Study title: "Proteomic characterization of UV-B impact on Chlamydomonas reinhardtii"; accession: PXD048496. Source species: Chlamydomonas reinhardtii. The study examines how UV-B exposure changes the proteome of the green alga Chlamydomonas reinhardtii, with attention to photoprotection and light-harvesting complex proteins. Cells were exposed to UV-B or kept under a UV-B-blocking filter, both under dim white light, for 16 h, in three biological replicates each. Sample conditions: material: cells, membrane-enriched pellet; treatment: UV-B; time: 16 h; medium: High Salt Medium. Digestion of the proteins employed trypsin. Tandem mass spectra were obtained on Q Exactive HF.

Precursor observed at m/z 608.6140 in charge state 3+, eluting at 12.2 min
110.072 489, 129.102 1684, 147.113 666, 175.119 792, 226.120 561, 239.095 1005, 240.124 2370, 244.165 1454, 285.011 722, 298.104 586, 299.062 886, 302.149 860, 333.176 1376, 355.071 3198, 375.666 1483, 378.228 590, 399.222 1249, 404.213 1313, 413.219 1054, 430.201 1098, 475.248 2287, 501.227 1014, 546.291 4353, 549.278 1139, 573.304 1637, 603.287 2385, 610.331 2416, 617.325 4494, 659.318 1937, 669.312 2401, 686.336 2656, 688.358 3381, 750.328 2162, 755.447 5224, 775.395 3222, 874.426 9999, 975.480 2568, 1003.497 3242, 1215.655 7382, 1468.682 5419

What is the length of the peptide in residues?
Its length is 18 residues.

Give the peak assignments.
{"147.113": "y1 +K", "333.176": "y3 +GE", "404.213": "y4 +A", "475.248": "y5 +A", "546.291": "y6 +A", "617.325": "y7 +A", "688.358": "y8 +A", "874.426": "y10 +DA", "603.287": "b5", "302.149": "b5^2", "750.328": "b6 +M[Oxidation]", "375.666": "b6^2", "129.102": "y1-H2O"}

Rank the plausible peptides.
KQM[Oxidation]AQM[Oxidation]AEDAAAAAAGEK
ID confidence: very strong
Could also be: -

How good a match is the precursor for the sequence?
The theoretical m/z is 608.6136, which gives an error of +0.7 ppm.

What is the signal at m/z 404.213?
Peak m/z 404.213 -> y4: the last 4 residues (AGEK), charge 1+.

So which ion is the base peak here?
m/z 874.426 is labelled y10, which refers to the last 10 residues (DAAAAAAGEK), charge 1+.